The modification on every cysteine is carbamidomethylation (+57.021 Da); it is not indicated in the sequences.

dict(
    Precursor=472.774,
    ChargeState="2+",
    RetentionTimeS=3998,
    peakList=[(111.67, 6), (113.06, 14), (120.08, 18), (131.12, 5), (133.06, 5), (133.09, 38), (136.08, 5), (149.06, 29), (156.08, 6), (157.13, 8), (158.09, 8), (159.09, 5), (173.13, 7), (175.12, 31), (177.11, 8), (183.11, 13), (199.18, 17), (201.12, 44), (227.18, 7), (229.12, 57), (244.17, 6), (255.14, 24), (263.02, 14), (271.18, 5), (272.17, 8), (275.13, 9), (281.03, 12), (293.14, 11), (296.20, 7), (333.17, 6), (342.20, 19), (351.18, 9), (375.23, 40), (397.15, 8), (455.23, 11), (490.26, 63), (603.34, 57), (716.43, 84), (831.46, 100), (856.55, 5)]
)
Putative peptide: IDLDLLSR, good; alternatively IDLLDLSR, speculative
These differ by one swap of neighbours.
Mods: none
Formula: C41H73N11O14
Calculated mass: 943.5338 Da
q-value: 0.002
Peaks accounted for under the best match: 175.12 -> y1 | 375.23 -> y3 | 603.34 -> y5 | 716.43 -> y6 | 831.46 -> y7 | 229.12 -> b2 | 342.20 -> b3 | 158.09 -> y1-NH3 | 201.12 -> a2 | 199.18 -> LL-CO internal | 227.18 -> LL internal

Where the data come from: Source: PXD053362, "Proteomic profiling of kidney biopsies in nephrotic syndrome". The sample comes from Homo sapiens. Conditions of this sample: material: laser-microdissected kidney biopsy tissue (FFPE); clinical group: idiopathic nephrotic syndrome. enzyme=trypsin. Instrument: Orbitrap Exploris 480, HCD.